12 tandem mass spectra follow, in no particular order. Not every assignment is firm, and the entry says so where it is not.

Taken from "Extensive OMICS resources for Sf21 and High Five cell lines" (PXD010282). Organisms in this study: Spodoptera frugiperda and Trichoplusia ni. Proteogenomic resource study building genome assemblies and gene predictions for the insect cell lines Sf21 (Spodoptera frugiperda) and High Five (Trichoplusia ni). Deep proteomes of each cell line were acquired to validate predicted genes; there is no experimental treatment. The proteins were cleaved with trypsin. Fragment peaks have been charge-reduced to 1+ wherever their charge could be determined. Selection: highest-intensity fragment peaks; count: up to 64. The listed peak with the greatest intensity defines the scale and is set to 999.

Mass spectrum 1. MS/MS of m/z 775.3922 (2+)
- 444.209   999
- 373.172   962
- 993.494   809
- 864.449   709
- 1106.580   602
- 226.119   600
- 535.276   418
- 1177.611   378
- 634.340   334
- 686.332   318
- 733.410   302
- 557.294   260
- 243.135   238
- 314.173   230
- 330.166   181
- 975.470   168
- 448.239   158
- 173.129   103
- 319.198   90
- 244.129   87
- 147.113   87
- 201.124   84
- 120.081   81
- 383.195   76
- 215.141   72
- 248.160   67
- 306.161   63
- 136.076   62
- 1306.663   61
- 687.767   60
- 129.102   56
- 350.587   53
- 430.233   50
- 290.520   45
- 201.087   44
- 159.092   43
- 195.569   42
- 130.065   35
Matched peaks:
147.11  y1 +K
864.45  y8
993.49  y9 +E
1106.58  y10 +L
243.14  b2 +EL
444.21  b4 +NS
557.29  b5 +L
686.33  b6 +E
129.10  y1-H2O
975.47  y9-H2O
215.14  a2
173.13  int(SL-CO)
201.12  int(SL)
244.13  int(DK)
330.17  int(SLE)
373.17  int(EDK)
Candidate: ELNSLEDKTTTNGK
Chance of being right: 55%

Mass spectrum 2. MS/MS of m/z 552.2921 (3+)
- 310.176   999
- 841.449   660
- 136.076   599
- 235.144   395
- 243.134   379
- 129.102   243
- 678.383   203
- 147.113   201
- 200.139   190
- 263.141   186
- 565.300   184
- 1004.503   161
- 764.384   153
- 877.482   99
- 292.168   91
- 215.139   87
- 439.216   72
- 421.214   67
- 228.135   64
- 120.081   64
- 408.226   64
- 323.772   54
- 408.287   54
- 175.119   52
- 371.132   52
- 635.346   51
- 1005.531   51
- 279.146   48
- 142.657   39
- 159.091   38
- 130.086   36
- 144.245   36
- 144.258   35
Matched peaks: -
Candidate: no reliable match

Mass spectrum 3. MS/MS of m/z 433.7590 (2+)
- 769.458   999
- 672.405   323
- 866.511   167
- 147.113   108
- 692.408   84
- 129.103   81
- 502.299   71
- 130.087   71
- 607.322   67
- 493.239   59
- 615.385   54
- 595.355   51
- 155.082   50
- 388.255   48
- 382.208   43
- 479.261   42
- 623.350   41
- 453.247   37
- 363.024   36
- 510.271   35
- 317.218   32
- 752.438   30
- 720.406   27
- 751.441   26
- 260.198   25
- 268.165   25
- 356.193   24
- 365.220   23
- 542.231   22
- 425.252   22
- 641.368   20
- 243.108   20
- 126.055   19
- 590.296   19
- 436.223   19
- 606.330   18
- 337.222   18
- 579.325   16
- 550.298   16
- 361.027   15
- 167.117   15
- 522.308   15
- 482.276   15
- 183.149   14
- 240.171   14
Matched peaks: -
Candidate: not identified

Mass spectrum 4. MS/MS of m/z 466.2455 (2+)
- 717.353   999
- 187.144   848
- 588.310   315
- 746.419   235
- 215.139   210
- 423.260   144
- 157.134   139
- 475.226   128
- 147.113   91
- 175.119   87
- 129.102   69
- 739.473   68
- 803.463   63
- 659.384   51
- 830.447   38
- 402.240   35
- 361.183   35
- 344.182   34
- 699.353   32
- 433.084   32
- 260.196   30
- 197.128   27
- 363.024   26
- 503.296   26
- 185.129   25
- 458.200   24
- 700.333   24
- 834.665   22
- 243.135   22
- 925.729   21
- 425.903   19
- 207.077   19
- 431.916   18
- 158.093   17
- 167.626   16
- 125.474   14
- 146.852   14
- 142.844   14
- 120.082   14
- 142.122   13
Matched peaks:
175.12  y1 +R
361.18  y3 +GE
475.23  y4 +N
588.31  y5 +I
717.35  y6 +E
215.14  b2 +TL
344.18  b3 +E
158.09  y1-NH3
458.20  y4-NH3
700.33  y6-NH3
197.13  b2-H2O
187.14  a2
243.14  int(LE)
Candidate: TLEINGER
Chance of being right: 95%
Formula: C38H66N12O15 | Calculated mass: 930.4771 Da

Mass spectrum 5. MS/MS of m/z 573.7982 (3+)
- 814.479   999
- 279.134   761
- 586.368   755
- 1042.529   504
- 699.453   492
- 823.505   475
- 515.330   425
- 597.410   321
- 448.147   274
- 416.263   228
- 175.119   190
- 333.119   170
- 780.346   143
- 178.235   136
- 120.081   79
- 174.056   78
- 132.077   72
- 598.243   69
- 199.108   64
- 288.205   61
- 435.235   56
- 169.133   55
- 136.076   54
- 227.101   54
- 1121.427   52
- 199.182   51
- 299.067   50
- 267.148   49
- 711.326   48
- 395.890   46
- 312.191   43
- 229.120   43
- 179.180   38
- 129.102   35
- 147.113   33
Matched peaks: -
Candidate: no confident match

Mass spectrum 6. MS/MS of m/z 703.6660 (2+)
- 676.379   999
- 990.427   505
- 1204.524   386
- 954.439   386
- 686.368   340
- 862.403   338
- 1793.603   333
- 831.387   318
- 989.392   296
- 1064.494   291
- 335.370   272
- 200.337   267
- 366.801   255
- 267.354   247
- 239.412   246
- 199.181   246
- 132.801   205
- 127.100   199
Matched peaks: -
Candidate: unidentified

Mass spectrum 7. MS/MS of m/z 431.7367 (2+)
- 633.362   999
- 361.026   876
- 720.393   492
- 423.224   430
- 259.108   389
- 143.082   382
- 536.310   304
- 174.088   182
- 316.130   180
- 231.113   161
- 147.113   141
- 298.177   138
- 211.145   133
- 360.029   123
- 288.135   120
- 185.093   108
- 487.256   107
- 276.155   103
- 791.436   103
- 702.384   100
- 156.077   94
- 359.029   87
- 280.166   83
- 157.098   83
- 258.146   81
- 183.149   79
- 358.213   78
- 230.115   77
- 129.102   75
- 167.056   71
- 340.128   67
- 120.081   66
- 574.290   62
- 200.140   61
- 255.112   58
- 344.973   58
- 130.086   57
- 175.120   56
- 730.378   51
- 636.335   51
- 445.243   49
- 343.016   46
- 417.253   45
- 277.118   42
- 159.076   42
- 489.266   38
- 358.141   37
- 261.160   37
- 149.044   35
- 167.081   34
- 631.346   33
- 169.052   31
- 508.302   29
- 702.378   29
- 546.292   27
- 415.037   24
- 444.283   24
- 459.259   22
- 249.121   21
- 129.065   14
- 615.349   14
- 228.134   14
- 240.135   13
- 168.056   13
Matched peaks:
147.11  y1 +K
276.16  y2 +E
423.22  y3 +F
536.31  y4 +L
633.36  y5 +P
720.39  y6 +S
791.44  y7 +A
143.08  b2 +AA
230.12  b3 +S
129.10  y1-H2O
130.09  y1-NH3
258.15  y2-H2O
615.35  y5-H2O
702.38  y6-H2O
157.10  int(SP-CO)
159.08  int(AS)
167.08  int(SP-H2O)
183.15  int(PL-CO)
185.09  int(SP)
211.15  int(PL)
249.12  int(FE-CO)
259.11  int(FE-H2O)
261.16  int(LF)
277.12  int(FE)
280.17  int(SPL-H2O)
298.18  int(SPL)
358.21  int(PLF)
445.24  int(SPLF)
487.26  int(PLFE)
120.08  immonium F
Candidate: AASPLFEK
Chance of being right: 99%
Formula: C40H63N9O12 | Calculated mass: 861.4596 Da

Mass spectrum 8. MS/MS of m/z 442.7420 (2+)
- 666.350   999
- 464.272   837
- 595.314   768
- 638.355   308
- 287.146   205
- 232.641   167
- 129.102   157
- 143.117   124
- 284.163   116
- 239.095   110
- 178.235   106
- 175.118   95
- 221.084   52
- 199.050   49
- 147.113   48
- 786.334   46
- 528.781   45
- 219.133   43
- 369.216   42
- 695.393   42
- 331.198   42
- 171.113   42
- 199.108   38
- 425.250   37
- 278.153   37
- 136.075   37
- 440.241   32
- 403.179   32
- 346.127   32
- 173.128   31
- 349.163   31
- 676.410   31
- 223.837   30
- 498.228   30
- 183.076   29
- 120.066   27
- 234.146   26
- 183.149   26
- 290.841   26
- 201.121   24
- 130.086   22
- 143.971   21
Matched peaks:
120.07  y1 +T
219.13  y2 +V
464.27  b4
232.64  b4(2+)
595.31  b5 +M
666.35  b6 +A
201.12  y2-H2O
638.36  a6
143.12  int(LG-CO)
171.11  int(LG)
Candidate: RLGHMAVT
Chance of being right: 55%

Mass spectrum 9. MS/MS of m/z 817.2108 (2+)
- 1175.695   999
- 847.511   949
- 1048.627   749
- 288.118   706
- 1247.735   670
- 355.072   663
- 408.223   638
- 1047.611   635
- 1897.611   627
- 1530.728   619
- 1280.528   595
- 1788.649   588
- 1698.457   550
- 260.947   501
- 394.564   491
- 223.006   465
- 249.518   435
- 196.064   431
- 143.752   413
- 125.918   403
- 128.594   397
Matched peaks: -
Candidate: no reliable match

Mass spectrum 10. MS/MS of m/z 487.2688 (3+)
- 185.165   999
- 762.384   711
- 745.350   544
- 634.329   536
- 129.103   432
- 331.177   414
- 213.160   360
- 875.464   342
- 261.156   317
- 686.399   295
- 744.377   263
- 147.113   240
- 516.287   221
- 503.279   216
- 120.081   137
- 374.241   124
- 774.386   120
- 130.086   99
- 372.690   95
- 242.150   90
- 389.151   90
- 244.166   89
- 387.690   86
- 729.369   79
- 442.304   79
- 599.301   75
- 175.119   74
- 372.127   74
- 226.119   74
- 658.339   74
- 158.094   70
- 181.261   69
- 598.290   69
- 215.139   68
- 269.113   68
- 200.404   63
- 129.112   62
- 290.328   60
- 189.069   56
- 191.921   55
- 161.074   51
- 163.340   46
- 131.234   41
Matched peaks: -
Candidate: no confident match

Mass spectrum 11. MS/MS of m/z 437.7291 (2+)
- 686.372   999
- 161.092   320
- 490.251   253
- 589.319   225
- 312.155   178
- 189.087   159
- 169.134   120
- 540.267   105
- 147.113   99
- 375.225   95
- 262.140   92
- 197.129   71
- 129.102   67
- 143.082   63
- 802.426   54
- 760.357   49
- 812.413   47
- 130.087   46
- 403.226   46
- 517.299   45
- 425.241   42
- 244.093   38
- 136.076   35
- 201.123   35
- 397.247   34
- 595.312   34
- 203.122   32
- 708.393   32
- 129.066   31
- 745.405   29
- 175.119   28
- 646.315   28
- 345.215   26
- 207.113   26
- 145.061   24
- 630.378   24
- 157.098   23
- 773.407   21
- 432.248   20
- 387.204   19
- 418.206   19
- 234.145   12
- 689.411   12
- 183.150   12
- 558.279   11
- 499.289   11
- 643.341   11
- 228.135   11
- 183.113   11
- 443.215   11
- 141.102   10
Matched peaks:
147.11  y1 +K
262.14  y2 +D
375.23  y3 +L
490.25  y4 +D
589.32  y5 +V
686.37  y6 +P
773.41  y7 +S
387.20  y7(2+)
189.09  b2 +TS
129.10  y1-H2O
130.09  y1-NH3
595.31  b6-H2O
161.09  a2
169.13  int(PV-CO)
197.13  int(PV)
312.16  int(PVD)
425.24  int(PVDL)
443.22  int(VDLD)
540.27  int(PVDLD)
Candidate: TSPVDLDK
Chance of being right: 99%
Formula: C37H63N9O15 | Calculated mass: 873.4444 Da

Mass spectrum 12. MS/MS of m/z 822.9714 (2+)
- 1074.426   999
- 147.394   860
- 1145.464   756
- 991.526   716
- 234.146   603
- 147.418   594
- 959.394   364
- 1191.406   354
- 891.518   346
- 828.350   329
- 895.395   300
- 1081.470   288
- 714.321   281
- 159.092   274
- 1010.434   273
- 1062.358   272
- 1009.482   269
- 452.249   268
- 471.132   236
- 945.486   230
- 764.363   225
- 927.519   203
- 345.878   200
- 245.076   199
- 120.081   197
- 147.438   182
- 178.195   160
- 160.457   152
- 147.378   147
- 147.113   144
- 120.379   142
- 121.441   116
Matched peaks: -
Candidate: none found